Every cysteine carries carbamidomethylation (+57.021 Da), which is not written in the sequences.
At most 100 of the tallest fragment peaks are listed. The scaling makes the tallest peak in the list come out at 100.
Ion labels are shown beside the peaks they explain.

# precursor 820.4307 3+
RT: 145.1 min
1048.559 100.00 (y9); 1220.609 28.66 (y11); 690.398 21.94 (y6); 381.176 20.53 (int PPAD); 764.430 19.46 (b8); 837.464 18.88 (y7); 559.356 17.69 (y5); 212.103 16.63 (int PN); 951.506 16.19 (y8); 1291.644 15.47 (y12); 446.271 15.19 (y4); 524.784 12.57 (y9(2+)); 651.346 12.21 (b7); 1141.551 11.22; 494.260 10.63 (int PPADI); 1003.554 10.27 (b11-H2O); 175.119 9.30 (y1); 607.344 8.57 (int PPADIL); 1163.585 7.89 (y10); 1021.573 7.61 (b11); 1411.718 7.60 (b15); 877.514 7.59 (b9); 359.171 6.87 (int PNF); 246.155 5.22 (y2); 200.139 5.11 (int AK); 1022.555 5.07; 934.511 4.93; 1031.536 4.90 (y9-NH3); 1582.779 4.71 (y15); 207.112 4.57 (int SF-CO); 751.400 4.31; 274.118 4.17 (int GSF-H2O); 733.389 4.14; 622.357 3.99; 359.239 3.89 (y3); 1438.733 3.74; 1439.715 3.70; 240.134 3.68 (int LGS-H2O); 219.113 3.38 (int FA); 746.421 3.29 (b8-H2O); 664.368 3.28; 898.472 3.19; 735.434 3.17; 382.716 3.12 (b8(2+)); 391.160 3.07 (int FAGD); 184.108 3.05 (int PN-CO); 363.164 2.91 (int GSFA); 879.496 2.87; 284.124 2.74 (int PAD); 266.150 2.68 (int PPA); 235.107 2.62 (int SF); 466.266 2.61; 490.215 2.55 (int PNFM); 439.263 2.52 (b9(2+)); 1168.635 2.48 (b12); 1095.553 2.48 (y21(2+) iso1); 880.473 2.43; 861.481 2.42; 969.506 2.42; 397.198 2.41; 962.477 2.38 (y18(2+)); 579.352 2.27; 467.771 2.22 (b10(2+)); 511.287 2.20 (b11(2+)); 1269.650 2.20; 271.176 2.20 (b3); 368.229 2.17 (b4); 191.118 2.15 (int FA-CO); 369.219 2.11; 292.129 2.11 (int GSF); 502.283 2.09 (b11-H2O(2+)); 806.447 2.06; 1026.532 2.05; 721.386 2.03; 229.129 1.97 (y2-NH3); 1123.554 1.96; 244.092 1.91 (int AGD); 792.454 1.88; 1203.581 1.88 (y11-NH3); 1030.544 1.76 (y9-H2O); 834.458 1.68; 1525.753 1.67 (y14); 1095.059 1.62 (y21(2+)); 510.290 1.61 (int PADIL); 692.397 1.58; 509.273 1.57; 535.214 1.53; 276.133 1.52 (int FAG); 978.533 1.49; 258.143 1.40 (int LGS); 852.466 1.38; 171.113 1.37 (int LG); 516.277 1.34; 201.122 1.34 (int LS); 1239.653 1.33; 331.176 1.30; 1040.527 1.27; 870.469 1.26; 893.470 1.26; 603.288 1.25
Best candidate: AAKPPADILGSFAGDPNFMLSLAR
Assignment confidence: confident
Mods: none
Chemical formula: C111H175N29O32S
Bond coverage: 20 of 23
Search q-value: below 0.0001
Protein match: Transcriptional regulator, IclR family (Rmet_5918, Q1LAP9)
Protein positions: 35-58
Species: Cupriavidus metallidurans
Order taken from the database: A1-K3, P5-A6

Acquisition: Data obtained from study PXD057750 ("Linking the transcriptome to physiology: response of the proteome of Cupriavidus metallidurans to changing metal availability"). Origin (species): Cupriavidus metallidurans CH34. Cleaved with trypsin. The peptide ions were fragmented by HCD; the mass spectrometer was Orbitrap Exploris 480.